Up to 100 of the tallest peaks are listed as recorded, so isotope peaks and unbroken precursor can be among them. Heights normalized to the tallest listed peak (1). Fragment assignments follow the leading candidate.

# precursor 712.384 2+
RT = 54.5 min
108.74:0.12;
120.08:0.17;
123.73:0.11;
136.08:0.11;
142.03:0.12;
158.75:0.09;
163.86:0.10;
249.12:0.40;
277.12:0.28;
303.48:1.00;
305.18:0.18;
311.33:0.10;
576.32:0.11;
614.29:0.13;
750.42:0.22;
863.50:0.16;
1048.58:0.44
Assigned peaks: y3 +ASK at 305.18, y7 at 750.42, y8 +I at 863.50, y10 +GQ at 1048.58, b2 +EF at 277.12, a2 at 249.12, Imm-F at 120.08
Peptide call: EFVGQINFAIASK 0.90
Explained intensity: 48%
Neutral mass: 1422.753 Da

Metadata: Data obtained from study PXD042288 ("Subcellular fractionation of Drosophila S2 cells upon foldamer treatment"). Sample source (organism): Drosophila melanogaster. Conditions of this sample: material: cultured cells; medium: Schneider's Drosophila medium; time: 48 h. Proteins were subjected to digestion with trypsin. Fragmentation was carried out by HCD, with Q Exactive HF as the instrument.